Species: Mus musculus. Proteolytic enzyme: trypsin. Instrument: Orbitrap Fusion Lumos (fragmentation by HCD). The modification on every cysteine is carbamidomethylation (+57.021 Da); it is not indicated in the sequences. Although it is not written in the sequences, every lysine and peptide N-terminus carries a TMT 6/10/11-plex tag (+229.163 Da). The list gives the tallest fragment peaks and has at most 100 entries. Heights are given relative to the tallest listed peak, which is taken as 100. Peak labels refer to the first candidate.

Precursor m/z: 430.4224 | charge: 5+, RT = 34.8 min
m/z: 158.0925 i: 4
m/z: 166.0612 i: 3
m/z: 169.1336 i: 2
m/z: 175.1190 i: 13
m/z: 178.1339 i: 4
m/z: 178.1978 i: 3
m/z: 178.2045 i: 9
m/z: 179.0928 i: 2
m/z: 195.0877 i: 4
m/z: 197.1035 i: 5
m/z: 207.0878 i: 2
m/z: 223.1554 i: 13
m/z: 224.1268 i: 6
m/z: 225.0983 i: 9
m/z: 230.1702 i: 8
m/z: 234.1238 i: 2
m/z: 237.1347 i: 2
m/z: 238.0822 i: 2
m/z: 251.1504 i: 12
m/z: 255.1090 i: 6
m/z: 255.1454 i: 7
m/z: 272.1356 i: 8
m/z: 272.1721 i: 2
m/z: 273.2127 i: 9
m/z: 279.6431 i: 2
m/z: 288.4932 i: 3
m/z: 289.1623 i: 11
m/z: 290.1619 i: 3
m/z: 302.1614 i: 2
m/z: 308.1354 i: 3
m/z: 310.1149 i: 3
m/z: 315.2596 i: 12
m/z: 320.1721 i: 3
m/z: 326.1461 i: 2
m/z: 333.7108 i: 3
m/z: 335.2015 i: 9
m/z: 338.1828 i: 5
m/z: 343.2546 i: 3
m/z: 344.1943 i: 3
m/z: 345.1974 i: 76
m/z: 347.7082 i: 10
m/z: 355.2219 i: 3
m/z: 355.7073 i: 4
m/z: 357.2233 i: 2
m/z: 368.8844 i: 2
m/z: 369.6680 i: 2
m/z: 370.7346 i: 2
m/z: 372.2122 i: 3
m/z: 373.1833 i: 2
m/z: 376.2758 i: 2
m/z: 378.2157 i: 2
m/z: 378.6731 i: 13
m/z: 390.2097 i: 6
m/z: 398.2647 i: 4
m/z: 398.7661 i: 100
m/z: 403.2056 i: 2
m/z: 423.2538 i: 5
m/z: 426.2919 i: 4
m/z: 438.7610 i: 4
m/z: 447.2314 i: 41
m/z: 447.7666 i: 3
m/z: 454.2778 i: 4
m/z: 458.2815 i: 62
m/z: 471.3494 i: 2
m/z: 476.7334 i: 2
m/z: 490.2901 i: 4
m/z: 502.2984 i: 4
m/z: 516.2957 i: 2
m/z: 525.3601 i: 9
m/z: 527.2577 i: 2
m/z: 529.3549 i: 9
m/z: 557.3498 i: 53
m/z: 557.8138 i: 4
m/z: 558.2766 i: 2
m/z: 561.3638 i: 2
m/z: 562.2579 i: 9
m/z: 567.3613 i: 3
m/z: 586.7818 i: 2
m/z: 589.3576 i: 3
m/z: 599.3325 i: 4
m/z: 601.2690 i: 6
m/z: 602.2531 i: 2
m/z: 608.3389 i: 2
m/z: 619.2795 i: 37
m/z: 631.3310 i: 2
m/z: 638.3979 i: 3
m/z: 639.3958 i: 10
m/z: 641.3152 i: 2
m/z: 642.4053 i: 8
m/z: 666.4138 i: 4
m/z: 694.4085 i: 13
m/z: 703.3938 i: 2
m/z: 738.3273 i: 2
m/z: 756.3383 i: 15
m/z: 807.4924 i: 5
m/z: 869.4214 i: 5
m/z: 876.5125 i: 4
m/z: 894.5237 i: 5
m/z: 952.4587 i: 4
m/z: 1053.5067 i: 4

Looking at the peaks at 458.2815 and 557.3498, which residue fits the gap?
The step is 99.0683; valine (V) has residue mass 99.0684 and matches it.

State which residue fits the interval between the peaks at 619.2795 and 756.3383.
Difference 137.0588, in line with histidine (H) (residue mass 137.0589).

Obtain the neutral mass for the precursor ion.
Using (m/z − 1.00728) × 5, the mass is 2147.076 Da.

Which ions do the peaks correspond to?
y1 = 175.1190, y2 = 289.1623, y3 = 390.2097, y4 = 447.2314, y5 = 562.2579, y6 = 619.2795, y7 = 756.3383, y7^2 = 378.6731, y8 = 869.4214, b1 = 345.1974, b2 = 458.2815, b3 = 557.3498, b4 = 694.4085, b4^2 = 347.7082, b5 = 807.4924, b6 = 894.5237, b6^2 = 447.7666, b7^2 = 516.2957, b8^3 = 378.2157, y1-17 = 158.0925, y2-17 = 272.1356, y3-17 = 373.1833, y6-18 = 601.2690, y6-17 = 602.2531, y7-18 = 738.3273, y7-18^2 = 369.6680, y9-64 = 952.4587, y10-64 = 1053.5067, b6-18 = 876.5125, b6-18^2 = 438.7610, b8-18^2 = 557.8138, b9-18^2 = 631.3310, a3 = 529.3549, a4 = 666.4138, int HG = 195.0877, int SH-28 = 197.1035, int SH-18 = 207.0878, int HL-28 = 223.1554, int SH = 225.0983, int VH = 237.1347, int HL = 251.1504, int SHT-18 = 308.1354, int HGD = 310.1149, int HLS-18 = 320.1721, int SHT = 326.1461, int HLS = 338.1828, whole tag = 230.1702

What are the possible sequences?
DLVHLSHTM[Oxidation]LHGDGTNR
Est. probability: 0.99

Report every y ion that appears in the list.
y1, y2, y3, y4, y5, y6, y7 and y8.

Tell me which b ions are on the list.
b1, b2, b3, b4, b5, b6, b7 and b8.